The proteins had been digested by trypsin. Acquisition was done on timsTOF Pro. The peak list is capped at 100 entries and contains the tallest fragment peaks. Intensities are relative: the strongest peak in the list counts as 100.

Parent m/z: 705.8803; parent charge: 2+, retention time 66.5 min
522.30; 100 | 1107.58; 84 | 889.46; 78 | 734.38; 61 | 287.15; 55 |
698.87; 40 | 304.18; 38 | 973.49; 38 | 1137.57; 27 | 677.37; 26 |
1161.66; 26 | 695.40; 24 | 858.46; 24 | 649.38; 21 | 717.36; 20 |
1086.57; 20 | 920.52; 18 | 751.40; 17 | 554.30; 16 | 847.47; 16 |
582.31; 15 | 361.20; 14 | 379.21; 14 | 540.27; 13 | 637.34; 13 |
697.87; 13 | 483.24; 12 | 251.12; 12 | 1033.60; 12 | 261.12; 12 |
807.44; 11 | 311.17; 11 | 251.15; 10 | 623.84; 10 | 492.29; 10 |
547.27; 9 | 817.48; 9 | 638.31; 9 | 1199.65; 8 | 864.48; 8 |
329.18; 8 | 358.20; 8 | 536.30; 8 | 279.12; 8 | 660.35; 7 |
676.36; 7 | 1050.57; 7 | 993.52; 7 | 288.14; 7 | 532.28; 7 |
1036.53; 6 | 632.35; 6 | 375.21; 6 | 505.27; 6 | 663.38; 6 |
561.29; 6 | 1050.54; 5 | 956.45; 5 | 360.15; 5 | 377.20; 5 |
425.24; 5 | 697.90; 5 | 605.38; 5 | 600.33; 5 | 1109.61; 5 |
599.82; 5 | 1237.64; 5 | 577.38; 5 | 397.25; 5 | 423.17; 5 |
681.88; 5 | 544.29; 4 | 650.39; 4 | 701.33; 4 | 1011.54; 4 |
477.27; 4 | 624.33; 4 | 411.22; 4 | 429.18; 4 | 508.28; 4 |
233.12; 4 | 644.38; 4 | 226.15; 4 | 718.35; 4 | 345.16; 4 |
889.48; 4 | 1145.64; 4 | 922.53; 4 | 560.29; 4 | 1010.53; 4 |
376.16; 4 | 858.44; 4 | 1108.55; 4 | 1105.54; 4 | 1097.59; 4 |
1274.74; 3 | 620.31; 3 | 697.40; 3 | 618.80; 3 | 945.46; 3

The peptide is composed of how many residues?
It has 11 residues.

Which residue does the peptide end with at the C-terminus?
That is arginine (R).

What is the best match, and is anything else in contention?
FRPYIPDFSLR [0.99]

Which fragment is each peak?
[(522.30, "y4"), (637.34, "y5"), (734.38, "y6"), (847.47, "y7"), (1010.53, "y8"), (1107.58, "y9"), (554.30, "y9++"), (632.35, "y10++"), (304.18, "b2"), (677.37, "b5"), (889.46, "b7"), (1036.53, "b8"), (358.20, "y3-NH3"), (505.27, "y4-NH3"), (620.31, "y5-NH3"), (717.36, "y6-NH3"), (623.84, "y10-NH3++"), (287.15, "b2-NH3"), (547.27, "b4-NH3"), (660.35, "b5-NH3"), (1105.54, "b9-H2O"), (649.38, "a5"), (261.12, "internal PY"), (360.15, "internal PDF"), (1011.54, "y8 isotope")]

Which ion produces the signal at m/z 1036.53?
Ion: b8. m/z: 1036.53. Corresponds to the first 8 residues (FRPYIPDF), charge 1+.

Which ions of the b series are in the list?
b2, b5, b7 and b8.